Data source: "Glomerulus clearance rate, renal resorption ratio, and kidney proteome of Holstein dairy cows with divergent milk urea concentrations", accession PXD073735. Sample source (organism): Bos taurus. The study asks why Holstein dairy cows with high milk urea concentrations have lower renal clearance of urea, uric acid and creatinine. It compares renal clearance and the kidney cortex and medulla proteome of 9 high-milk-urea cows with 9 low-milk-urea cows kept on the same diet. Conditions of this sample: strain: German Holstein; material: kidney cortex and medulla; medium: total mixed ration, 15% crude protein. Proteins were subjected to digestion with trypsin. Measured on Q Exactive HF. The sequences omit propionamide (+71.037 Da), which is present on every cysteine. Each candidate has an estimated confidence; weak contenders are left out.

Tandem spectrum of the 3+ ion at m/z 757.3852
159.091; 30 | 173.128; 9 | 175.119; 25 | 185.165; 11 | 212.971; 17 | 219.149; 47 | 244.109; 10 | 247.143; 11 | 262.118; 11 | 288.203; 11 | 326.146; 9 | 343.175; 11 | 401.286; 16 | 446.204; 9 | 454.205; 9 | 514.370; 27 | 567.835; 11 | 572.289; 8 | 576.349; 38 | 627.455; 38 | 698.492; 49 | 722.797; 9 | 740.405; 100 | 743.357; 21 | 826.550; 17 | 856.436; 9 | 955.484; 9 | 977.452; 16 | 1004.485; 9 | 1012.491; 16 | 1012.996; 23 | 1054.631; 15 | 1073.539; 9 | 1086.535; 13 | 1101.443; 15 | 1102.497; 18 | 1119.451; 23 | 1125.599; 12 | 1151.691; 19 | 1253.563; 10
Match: VFDNTCHSGSPGGNQALLLLR, probability 0.99
Mods: only the fixed ones
Calculated mass: 2269.1273 Da
Source protein: Leucine-rich PPR motif-containing protein, mitochondrial (LRPPRC, A0AAA9SR44)
Protein's organism: Bos taurus
Observed mass: 2269.134 Da
Order not shown by the fragments: V1-F2, D3-S10, G12-N14
Annotated peaks: y1+ (175.119) | a2+ (219.149) | b2+ (247.143) | y2+ (288.203) | PGGN internal (326.146) | y3+ (401.286) | PGGNQ internal (454.205) | y4+ (514.370) | y11-NH3++ (567.835) | y11++ (576.349) | y5+ (627.455) | y6+ (698.492) | b14++ (722.797) | y7+ (826.550) | y19++ (1012.491) | y19++ 13C (1012.996) | y10+ (1054.631) | b10-H2O+ (1101.443) | b10+ (1119.451) | y11+ (1151.691)